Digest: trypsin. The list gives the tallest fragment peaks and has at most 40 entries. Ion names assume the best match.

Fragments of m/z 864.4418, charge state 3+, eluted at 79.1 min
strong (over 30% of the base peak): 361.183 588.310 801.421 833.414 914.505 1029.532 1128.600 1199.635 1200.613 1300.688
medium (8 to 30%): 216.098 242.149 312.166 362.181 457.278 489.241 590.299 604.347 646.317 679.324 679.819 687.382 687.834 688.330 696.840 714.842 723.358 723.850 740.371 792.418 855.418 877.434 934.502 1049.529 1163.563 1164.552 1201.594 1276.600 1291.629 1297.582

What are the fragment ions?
[(361.183, "y3"), (489.241, "y4"), (588.310, "y5"), (687.382, "y6"), (801.421, "y7"), (914.505, "y8"), (1029.532, "y9"), (1128.600, "y10"), (1199.635, "y11"), (1300.688, "y12"), (457.278, "b4"), (604.347, "b5"), (792.418, "b7"), (934.502, "b9"), (1049.529, "b10"), (1163.563, "b11"), (1291.629, "b12"), (646.317, "b12(2+)"), (696.840, "b13(2+)"), (687.834, "b13-H2O(2+)"), (688.330, "b13-NH3(2+)"), (723.358, "b14-H2O(2+)"), (723.850, "b14-NH3(2+)"), (216.098, "SQ internal"), (242.149, "QI internal")]

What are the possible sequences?
KSQIFSTAADNQTAVDINVVQGER, probability 0.99

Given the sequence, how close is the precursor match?
Calc. m/z 864.4402, error +1.9 ppm.

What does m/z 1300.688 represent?
Peak at m/z 1300.688, assigned y12: the last 12 residues (TAVDINVVQGER), charge 1+.

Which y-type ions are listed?
y3, y4, y5, y6, y7, y8, y9, y10, y11 and y12.